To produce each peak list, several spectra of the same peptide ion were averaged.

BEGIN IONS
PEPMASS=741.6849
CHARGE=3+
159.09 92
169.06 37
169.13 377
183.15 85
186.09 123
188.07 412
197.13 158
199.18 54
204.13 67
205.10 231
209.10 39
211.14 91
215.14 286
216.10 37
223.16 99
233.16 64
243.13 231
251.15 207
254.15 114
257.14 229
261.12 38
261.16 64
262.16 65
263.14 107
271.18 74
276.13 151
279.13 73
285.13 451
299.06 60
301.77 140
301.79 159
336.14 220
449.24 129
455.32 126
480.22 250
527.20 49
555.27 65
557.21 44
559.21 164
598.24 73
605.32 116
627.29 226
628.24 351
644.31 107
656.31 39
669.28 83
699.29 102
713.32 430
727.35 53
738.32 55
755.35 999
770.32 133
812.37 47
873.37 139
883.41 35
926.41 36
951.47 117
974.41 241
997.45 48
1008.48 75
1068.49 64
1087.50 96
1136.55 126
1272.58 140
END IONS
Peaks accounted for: {"y1": 205.10, "y2": 276.13, "y5": 555.27, "y6": 656.31, "y8": 873.37, "y9": 974.41, "y10": 1087.50, "y12": 1272.58, "b2": 251.15, "b4": 480.22, "b5": 627.29, "b6": 755.35, "b8": 951.47, "b9": 1008.48, "b10": 1136.55, "b6-17": 738.32, "a2": 223.16, "a6": 727.35, "internal PVG": 254.15, "W immonium": 159.09}
Rank 1: HLNDFQPVGQLTGC(+57.02)THAAAW
Confidence in the match: 99%
Could also be: none
Mods: carbamidomethylation on C14 | Chemical formula: C98H143N29O29S | Monoisotopic mass: 2222.0327 Da | From protein: Sulfur carrier protein FdhD (fdhD, P32177) | Taxon: Escherichia coli | Order not shown by the fragments: H1-L2, N3-D4, P7-V8, G13-C14, H16-A18

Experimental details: Species: Escherichia coli. Fragmentation by HCD.